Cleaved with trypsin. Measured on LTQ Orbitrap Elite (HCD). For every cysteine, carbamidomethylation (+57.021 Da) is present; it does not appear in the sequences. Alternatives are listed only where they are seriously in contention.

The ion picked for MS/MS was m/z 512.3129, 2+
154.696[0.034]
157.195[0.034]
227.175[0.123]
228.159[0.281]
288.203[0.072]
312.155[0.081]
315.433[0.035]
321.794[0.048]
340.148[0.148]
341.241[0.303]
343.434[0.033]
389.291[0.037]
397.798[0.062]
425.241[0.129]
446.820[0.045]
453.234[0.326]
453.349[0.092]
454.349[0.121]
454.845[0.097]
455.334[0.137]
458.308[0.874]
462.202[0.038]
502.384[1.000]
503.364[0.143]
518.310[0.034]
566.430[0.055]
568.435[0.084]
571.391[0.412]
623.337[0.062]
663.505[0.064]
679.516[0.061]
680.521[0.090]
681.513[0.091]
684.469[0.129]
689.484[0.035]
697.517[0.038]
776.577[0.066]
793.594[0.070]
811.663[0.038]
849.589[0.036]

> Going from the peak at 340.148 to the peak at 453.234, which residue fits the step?
The peaks are 113.086 apart, matching leucine or isoleucine (L/I) with residue mass 113.084.

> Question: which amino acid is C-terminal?
That is arginine (R).

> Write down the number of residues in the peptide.
Peptide length = 9 residues.

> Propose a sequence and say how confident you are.
(pyro)-QDILIGLLR - firm, 99%

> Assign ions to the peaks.
288.203 -> y2, 312.155 -> a3, 340.148 -> b3, 425.241 -> a4, 453.234 -> b4, 458.308 -> y4, 571.391 -> y5, 623.337 -> b6, 684.469 -> y6

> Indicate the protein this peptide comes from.
Elongator complex protein 3 (elp3, O14023), residues 441 to 449.

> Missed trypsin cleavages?
None present.

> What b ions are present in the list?
b3, b4 and b6.